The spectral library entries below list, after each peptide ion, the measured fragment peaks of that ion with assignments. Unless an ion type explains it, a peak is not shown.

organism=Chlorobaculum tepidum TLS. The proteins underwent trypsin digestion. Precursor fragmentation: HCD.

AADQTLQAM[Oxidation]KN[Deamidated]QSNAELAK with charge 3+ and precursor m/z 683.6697
[187.144] 179 <int TL-CO>
[215.139] 177 <int TL>
[218.150] 546 <y2>
[244.093] 572 <int DQ>
[258.109] 558 <b3>
[315.129] 171 <int ADQ>
[327.130] 354 <int DQT-H2O>
[331.234] 279 <y3>
[345.141] 290 <int DQT>
[531.314] 264 <y5>
[552.291] 237 <y10++>
[645.356] 259 <y6>
[661.325] 467 <y12++>
[716.349] 301 <y13-H2O++>
[716.845] 394 <y13-NH3++>
[725.357] 184 <y13++>
[732.388] 825 <y7>
[749.898] 181 <y14-CH4SO++>
[781.899] 212 <y14++>
[800.421] 198 <y15-CH4SO++>
[832.420] 520 <y15++>
[843.422] 321 <y8-NH3>
[860.446] 468 <y8>
[887.447] 139 <y16-H2O++>
[953.965] 282 <y17++>
[975.475] 1000 <y9>
[1103.567] 194 <y10>
[1186.604] 173 <y11-CH4SO>
[1321.640] 208 <y12>
Confidence: high, 98%